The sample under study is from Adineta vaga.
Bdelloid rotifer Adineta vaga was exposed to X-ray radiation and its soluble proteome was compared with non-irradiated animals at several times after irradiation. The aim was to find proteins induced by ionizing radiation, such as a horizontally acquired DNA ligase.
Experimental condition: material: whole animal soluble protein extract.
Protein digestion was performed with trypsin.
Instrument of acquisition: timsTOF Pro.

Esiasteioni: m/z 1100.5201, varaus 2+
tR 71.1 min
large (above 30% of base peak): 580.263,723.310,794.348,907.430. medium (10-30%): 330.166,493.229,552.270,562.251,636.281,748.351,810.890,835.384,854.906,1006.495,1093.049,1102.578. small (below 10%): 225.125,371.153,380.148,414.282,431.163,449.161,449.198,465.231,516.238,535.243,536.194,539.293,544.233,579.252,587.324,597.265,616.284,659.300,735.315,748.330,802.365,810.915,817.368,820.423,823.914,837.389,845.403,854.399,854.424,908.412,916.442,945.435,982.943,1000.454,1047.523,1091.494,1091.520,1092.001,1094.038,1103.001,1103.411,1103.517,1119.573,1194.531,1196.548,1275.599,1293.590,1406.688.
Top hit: SIEFSPASDM[Oxidation]LVIASGSC[Carbamidomethyl]QGK (leaning, 75%); or SIEFSP[Oxidation]ASDMLVIASGSC[Carbamidomethyl]QGK (doubtful, 10%)
The doubt is over which residue is modified.
Source protein: WD repeat-containing protein 70 (EDS130_LOCUS9070, A0A813YNU0)
Location: 201-221
Neutral mass: 2199.026 Da
Identified fragments for the leading candidate: {"330.166": "b3", "371.153": "internal-PASD", "579.252": "y5", "636.281": "y6", "723.310": "y7", "794.348": "y8", "907.430": "y9", "1000.454": "y19 2+", "1006.495": "y10", "1091.520": "parent-H2O 2+", "1092.001": "parent-NH3 2+", "1119.573": "y11", "1194.531": "b11", "1275.599": "b12-H2O", "1293.590": "b12", "1406.688": "b13"}